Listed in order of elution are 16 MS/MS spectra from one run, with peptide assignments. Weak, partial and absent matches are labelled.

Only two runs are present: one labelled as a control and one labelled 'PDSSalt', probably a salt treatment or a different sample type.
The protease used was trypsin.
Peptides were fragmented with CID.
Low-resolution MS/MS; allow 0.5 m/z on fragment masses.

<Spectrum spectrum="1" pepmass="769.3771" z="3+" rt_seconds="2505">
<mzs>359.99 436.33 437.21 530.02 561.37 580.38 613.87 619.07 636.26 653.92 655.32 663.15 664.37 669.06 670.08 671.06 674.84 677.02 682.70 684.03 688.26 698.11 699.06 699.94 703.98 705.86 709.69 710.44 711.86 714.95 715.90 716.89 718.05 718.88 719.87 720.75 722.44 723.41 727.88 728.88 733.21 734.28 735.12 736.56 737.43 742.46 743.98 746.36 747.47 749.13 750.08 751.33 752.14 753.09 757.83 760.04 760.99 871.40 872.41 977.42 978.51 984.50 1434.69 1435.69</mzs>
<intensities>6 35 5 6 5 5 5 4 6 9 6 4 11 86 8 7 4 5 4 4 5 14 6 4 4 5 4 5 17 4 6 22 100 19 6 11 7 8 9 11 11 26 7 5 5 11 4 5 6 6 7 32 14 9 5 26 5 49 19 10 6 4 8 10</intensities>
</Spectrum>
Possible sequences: {"HPPAAYGAPPPSYGAPPPAYGGGR at M+1": "toss-up"}
Interpreted peaks: 718.05 [b15 2+], 871.40 [y9], 436.33 [y9 2+], 872.41 [y9 13C], 653.92 [b13 2+], 1434.69 [b15], 722.44 [y15 2+], 580.38 [y6]

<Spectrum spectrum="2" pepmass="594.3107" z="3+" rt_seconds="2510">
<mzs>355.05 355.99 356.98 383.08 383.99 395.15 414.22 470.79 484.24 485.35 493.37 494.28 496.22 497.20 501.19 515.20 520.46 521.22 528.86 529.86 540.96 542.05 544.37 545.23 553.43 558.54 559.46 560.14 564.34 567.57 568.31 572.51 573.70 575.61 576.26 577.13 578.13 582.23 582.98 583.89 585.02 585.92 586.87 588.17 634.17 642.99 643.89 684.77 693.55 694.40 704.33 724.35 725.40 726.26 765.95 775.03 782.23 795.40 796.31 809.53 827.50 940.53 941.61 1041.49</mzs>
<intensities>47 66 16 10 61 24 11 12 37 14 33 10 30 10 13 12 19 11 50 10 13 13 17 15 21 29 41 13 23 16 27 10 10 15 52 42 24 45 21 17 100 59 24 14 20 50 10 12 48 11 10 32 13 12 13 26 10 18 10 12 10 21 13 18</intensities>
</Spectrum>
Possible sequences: {"FANRPAVASAADITYGR at M+1": "toss-up"}
Interpreted peaks: 528.86 [b11 2+], 642.99 [b13 2+], 693.55 [b14 2+], 493.37 [b10 2+], 724.35 [y6], 496.22 [y4], 568.31 [b5-H2O], 775.03 [b15 2+], 395.15 [y3], 795.40 [y7], 588.17 [precursor-H2O 3+], 725.40 [y6 13C], 414.22 [b8 2+], 497.20 [y4 13C], 796.31 [y7 13C], 827.50 [b8]

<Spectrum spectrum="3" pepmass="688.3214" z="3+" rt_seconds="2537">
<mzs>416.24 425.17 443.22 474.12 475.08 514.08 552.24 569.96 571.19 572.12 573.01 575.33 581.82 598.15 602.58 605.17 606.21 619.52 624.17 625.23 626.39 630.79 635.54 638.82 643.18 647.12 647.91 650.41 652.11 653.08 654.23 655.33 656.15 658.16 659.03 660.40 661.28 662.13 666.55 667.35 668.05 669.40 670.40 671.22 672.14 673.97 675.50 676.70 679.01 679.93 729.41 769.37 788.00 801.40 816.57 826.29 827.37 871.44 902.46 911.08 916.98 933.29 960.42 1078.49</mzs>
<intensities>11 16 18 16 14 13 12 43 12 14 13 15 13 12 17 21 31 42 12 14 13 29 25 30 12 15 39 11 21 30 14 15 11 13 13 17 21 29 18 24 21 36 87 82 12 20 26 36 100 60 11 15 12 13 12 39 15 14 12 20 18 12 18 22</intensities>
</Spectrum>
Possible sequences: unassigned

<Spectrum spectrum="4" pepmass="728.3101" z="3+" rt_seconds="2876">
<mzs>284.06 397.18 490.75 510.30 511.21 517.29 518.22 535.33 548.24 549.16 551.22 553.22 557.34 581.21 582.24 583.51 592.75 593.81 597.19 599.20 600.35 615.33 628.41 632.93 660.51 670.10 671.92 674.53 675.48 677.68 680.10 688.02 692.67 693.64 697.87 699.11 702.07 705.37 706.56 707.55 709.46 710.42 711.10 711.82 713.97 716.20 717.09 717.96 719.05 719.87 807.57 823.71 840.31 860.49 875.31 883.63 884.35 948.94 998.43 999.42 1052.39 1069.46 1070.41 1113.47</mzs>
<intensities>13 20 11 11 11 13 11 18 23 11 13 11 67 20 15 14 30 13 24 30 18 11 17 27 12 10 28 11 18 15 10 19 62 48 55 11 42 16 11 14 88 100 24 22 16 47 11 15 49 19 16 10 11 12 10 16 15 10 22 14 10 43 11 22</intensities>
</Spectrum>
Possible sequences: {"YGGNTFEASAAPSGSSFSEC(cam)R at M+1": "very likely"}
Modifications: carbamidomethylation on C20 | Backbone bonds with an ion: 6 of 20
Interpreted peaks: 557.34 [y10 2+], 1069.46 [b11], 592.75 [y11 2+], 671.92 [y13 2+], 1113.47 [y10], 998.43 [b10], 535.33 [b11 2+], 628.41 [y12 2+], 707.55 [y14 2+], 999.42 [b10 13C], 551.22 [y4], 1070.41 [b11 13C], 840.31 [b8]

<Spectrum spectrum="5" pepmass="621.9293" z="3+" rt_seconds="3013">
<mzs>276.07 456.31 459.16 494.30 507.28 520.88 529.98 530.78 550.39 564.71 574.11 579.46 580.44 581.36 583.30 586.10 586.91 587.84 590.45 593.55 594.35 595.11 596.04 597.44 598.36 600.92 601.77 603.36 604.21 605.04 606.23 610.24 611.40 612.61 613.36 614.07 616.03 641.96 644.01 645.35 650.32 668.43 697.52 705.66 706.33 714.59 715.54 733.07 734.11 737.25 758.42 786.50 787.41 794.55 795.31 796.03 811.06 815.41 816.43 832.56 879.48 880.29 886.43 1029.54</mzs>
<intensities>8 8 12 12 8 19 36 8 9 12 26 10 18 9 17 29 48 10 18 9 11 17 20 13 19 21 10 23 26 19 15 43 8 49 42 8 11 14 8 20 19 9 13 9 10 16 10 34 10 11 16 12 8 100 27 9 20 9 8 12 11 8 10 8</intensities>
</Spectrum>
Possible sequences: {"DC(cam)C(cam)QQLAHISEWC(cam)R at M+1": "near certain"}
Modifications: carbamidomethylation on C2, carbamidomethylation on C3 and carbamidomethylation on C13 | Backbone bonds with an ion: 6 of 13
Interpreted peaks: 794.55 [y12 2+], 529.98 [y8 2+], 650.32 [y4 or y10 2+], 714.59 [y11 2+], 494.30 [y7 2+], 737.25 [y5], 276.07 [b2], 507.28 [b8 2+]

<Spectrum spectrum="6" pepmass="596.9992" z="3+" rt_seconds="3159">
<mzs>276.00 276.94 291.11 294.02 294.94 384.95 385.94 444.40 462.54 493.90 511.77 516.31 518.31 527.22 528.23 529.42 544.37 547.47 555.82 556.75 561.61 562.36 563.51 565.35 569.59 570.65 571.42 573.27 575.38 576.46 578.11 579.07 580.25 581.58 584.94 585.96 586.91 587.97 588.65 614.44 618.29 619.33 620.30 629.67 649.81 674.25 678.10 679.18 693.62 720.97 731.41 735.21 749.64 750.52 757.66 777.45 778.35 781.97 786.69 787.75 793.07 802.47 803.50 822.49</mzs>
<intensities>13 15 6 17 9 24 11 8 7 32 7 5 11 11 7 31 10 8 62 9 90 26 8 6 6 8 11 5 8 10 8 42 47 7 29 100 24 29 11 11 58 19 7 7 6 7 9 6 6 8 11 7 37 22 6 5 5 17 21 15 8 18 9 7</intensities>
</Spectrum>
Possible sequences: {"RPSTFLNAVALGNVGSGK at M+1": "near certain"}
Modifications: none | Backbone bonds with an ion: 8 of 17
Interpreted peaks: 585.96 [b11 2+], 561.61 [y6], 618.29 [y7], 749.64 [b15 2+], 493.90 [b9 2+], 529.42 [b10 2+], 619.33 [y7 13C], 802.47 [y9], 731.41 [y8], 614.44 [b12 2+], 803.50 [y9 13C], 444.40 [b8 2+], 793.07 [b16 2+], 720.97 [b14 2+], 291.11 [y3]

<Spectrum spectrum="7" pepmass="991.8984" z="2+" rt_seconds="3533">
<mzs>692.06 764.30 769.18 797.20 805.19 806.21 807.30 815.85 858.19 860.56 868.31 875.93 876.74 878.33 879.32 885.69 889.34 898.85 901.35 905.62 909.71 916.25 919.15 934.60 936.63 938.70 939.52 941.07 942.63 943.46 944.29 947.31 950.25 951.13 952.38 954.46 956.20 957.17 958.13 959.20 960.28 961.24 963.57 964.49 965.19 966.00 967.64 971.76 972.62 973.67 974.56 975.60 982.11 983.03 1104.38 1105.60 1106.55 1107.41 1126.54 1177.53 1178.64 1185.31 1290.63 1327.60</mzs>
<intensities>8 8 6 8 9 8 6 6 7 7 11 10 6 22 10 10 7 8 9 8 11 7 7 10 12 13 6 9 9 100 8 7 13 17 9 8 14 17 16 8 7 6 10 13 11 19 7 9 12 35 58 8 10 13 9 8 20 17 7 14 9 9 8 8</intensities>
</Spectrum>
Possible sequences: {"DC(cam)C(cam)QQLADINNEWC(cam)R at M+1": "toss-up"}
Interpreted peaks: 878.33 [y6], 1106.55 [y8], 1107.41 [y8 13C], 1177.53 [y9], 879.32 [y6 13C], 1104.38 [b9], 1178.64 [y9 13C], 805.19 [b6], 764.30 [y5], 1290.63 [y10], 692.06 [b5], 858.19 [b7-H2O]

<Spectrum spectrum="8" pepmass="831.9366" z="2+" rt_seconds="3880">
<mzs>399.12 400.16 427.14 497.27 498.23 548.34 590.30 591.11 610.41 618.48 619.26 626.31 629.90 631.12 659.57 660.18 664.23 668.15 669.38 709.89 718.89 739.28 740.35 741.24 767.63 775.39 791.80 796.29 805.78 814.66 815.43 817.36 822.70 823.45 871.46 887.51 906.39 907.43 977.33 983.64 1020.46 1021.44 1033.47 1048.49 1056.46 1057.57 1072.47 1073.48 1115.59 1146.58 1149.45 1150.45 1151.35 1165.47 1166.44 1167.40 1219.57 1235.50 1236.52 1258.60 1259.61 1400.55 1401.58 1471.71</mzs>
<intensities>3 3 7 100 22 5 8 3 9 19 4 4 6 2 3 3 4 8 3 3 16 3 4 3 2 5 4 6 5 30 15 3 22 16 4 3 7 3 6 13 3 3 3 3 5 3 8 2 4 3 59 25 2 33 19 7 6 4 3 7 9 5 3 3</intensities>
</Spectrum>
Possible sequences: {"QFGAPLAAFQINQEK at M+1": "toss-up", "QFGAPLAAFQLNQEK at M+1": "toss-up"}
Interpreted peaks for the leading candidate: 822.70 [precursor-H2O 2+], 668.15 [b7-NH3], 906.39 [y7], 977.33 [y8], 1048.49 [y9], 739.28 [b8-NH3], 907.43 [y7 13C]

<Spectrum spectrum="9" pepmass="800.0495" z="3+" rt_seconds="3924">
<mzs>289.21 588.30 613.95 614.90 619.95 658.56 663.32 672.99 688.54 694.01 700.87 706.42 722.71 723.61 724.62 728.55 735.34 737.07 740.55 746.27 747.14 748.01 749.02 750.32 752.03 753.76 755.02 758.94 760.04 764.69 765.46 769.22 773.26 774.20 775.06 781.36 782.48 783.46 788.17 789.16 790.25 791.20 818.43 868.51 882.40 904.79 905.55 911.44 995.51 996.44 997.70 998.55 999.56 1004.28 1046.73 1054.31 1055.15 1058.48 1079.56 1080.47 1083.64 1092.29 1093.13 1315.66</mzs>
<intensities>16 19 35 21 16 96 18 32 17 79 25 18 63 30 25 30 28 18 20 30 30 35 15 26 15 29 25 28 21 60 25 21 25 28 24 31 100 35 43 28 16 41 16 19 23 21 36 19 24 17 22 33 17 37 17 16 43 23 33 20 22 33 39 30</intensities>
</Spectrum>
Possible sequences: {"AAAPAGSGGELLYC(cam)GATNFDAINR at M+2": "very likely"}
Modifications: carbamidomethylation on C14 | Backbone bonds with an ion: 9 of 23
Interpreted peaks: 1092.29 [y21 2+], 735.34 [y6], 995.51 [b12], 882.40 [b11], 904.79 [b19 2+], 769.22 [b10], 588.30 [y5], 688.54 [b15 2+], 996.44 [b12 13C], 289.21 [y2], 619.95 [y11 2+]

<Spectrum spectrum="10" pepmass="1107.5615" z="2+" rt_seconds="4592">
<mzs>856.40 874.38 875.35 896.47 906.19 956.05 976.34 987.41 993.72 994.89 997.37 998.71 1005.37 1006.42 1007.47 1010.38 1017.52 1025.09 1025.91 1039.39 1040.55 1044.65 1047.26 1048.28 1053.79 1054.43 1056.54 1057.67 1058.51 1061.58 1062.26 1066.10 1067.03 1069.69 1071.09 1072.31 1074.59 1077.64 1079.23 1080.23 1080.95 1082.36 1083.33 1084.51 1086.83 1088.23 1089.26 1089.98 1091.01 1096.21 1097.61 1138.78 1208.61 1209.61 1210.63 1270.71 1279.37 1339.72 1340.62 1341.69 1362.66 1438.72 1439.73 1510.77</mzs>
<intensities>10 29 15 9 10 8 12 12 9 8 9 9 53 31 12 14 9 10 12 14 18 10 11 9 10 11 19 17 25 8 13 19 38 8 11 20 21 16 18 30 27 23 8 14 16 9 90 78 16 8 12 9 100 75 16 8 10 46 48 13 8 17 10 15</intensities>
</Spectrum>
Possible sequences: {"GFVVDGEAVMPTPEEVVAAAPK at M+1": "toss-up"}
Interpreted peaks: 1208.61 [y12], 1209.61 [y12 13C], 1005.37 [b10], 1340.62 [y13 13C], 1339.72 [y13], 1006.42 [b10 13C], 874.38 [b9], 1438.72 [y14], 875.35 [b9 13C], 1010.38 [y10], 1084.51 [b11-H2O], 987.41 [b10-H2O], 1439.73 [y14 13C], 856.40 [b9-H2O], 896.47 [y9-NH3]

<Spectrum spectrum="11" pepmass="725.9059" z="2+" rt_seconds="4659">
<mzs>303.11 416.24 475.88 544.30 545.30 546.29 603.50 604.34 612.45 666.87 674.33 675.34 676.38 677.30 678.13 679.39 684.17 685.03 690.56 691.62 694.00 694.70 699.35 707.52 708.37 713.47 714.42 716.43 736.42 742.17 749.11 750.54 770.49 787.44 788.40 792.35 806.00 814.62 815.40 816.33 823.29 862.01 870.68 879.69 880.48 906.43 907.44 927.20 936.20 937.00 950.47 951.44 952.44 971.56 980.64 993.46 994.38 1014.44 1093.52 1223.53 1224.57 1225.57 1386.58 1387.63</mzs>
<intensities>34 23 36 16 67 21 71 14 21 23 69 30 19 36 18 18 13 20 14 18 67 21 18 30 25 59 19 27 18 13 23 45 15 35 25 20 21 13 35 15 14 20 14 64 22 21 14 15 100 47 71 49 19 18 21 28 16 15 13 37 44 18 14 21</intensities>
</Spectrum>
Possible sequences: {"IIMVSGLFDEVVK at M+1": "long shot"}
Interpreted peaks: 1223.53 [y11], 993.46 [y9], 716.43 [precursor-H2O 2+], 612.45 [y11 2+], 906.43 [y8], 736.42 [y6], 544.30 [b5], 994.38 [y9 13C], 907.44 [y8 13C]

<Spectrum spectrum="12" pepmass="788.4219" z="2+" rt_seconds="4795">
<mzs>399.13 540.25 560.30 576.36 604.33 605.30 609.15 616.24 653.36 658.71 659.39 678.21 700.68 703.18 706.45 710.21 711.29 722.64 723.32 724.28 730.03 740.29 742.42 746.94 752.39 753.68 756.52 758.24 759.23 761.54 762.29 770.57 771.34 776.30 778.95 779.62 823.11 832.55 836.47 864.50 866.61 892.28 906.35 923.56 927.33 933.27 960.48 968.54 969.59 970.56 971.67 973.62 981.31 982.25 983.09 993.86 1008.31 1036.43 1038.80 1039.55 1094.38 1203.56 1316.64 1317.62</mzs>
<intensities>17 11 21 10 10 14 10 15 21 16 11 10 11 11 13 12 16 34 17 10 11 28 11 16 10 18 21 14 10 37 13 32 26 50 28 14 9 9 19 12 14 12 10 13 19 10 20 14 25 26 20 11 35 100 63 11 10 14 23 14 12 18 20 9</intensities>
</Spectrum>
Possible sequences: {"AIAGAGVLSGYDQLQI": "very likely"}
Modifications: none | Backbone bonds with an ion: 6 of 15
Interpreted peaks: 653.36 [b8], 1316.64 [b14], 960.48 [b11], 836.47 [y7], 1203.56 [b13], 616.24 [y5], 1036.43 [y9], 779.62 [precursor-H2O 2+], 540.25 [b7], 906.35 [y8-NH3], 1317.62 [b14 13C]

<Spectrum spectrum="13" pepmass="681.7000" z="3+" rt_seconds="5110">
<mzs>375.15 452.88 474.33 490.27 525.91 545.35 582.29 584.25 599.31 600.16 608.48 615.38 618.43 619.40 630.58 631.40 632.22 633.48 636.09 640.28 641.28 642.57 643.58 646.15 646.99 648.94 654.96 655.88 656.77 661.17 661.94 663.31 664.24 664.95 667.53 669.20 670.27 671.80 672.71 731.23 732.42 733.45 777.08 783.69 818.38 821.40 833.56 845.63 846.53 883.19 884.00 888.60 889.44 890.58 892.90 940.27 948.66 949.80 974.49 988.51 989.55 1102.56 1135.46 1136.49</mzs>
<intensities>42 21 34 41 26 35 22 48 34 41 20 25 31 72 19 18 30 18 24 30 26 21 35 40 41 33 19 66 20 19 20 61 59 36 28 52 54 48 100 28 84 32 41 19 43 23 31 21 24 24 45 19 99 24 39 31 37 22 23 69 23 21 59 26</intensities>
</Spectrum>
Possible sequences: {"EKPAQDASLQELLEIVMK at M+1": "near certain"}
Modifications: none | Backbone bonds with an ion: 12 of 17
Interpreted peaks: 732.42 [y6], 619.40 [y5], 655.88 [b12 2+], 669.20 [b6], 490.27 [y4], 777.08 [b14 2+], 892.90 [y16 2+], 948.66 [b17 2+], 599.31 [b11 2+], 733.45 [y6 13C], 833.56 [b15 2+], 525.91 [b10-H2O 2+], 883.19 [b16 2+], 974.49 [y8], 1102.56 [y9], 845.63 [y7], 608.48 [y10 2+]

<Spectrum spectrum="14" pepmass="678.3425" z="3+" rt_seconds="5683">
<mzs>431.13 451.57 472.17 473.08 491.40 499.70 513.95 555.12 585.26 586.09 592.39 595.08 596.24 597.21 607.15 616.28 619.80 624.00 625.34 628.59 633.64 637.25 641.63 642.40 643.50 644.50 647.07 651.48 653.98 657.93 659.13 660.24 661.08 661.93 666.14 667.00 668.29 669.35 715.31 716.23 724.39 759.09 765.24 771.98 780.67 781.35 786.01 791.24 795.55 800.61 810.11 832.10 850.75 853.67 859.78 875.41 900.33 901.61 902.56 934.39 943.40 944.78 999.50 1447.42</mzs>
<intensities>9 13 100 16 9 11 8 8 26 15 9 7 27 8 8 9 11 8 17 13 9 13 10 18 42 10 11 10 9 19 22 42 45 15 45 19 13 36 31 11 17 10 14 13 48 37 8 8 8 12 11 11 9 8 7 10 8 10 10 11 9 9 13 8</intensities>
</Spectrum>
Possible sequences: {"EDGLASIVDVMTSELPVEK at M+1": "very likely"}
Modifications: none | Backbone bonds with an ion: 7 of 18
Interpreted peaks: 472.17 [y4], 780.67 [b15 2+], 660.24 [b13 2+], 715.31 [b14-H2O 2+], 585.26 [y5], 724.39 [b14 2+], 473.08 [y4 13C], 771.98 [b15-H2O 2+], 668.29 [b7-H2O], 999.50 [b10], 902.56 [y8], 491.40 [b10-H2O 2+], 616.28 [b12 2+], 900.33 [b9], 607.15 [b12-H2O 2+]

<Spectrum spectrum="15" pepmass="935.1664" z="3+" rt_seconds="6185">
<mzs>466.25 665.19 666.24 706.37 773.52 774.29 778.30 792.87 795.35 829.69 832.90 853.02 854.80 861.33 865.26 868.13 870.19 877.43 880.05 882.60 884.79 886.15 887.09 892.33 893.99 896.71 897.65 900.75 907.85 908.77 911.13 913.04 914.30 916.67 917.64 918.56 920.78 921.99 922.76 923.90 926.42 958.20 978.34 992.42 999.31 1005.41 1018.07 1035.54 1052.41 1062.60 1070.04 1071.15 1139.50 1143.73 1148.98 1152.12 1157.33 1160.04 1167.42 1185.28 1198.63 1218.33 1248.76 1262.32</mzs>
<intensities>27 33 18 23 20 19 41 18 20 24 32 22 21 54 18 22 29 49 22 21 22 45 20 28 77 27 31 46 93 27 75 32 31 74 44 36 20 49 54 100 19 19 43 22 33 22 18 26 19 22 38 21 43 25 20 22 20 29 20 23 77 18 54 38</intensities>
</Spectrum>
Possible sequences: {"IAPAIPTIADVVTSSNLFDVLSSTTGGR at M+1": "likely", "IAPAIPTIADVVTSSN(deam)LFDVLSSTTGGR": "long shot"}
Interpreted peaks for the leading candidate: 1248.76 [b25-H2O 2+], 877.43 [y9], 1139.50 [y11], 978.34 [y19 2+], 778.30 [y8], 1070.04 [y21 2+ or b21 2+], 665.19 [y7], 832.90 [b17 2+], 1160.04 [y23-H2O 2+], 466.25 [b5], 992.42 [y10], 1062.60 [b11], 666.24 [y7 13C]

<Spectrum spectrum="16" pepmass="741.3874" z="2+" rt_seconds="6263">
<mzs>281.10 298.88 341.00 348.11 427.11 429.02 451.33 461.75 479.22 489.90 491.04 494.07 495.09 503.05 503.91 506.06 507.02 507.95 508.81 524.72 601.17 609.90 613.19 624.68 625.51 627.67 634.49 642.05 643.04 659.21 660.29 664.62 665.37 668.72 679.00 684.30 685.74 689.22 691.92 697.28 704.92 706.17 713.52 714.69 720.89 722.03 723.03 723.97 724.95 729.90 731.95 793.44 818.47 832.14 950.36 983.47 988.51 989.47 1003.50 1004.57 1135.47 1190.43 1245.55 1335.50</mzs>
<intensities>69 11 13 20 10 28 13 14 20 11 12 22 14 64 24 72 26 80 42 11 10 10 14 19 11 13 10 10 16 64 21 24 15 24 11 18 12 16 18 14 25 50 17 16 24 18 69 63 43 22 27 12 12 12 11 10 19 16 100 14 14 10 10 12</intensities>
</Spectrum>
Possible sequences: {"SFLMPIEGIFSIQ": "toss-up"}
Interpreted peaks: 1003.50 [y9], 494.07 [y4], 348.11 [b3], 479.22 [b4], 988.51 [b9], 1004.57 [y9 13C], 1135.47 [b10], 793.44 [y7], 818.47 [b7]